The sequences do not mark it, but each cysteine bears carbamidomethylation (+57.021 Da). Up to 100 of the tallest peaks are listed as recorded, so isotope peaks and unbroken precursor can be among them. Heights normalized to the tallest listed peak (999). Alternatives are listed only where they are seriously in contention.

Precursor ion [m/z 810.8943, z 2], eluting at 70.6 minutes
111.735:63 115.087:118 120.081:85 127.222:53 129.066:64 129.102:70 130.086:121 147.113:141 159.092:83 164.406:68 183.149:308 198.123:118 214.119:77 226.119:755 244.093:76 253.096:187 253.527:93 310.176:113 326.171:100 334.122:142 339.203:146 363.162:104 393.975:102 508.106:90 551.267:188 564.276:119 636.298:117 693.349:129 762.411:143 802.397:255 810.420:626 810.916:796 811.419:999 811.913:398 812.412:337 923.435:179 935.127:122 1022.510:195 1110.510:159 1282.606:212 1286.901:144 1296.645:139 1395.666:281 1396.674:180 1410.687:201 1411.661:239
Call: PQLEMVTEAATDTSK (99%)
Precursor error: +1.7 ppm | Explained intensity: 27% | Bond coverage: 7 of 14 | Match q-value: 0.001 | Protein match: Lon protease homolog, mitochondrial (Lonp1, Q8CGK3) | Precursor neutral mass: 1619.774 Da | Stretches of unproven order: P1-Q2, E4-M5, T7-E8, T11-S14
Fragment annotation: 129.102 y1-18, 130.086 y1-17, 147.113 y1, 198.123 a2, 226.119 b2, 339.203 b3, 551.267 y5, 693.349 y7, 923.435 y9, 1022.510 y10, 1395.666 y13, 1396.674 y13 M+1

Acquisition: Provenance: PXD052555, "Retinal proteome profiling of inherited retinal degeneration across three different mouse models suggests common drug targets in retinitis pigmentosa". This one is from Mus musculus. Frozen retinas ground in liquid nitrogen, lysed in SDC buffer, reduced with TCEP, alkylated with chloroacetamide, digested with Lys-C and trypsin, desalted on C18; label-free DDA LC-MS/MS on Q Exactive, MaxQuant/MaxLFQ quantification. Sample conditions: material: retina; genotype: wild type; health: healthy; time: postnatal day 38; setting: dark rearing to postnatal day 28, then cyclic light rearing for 9 days; sex: male. Cleaved with trypsin. MS/MS on Q Exactive, fragmentation by HCD.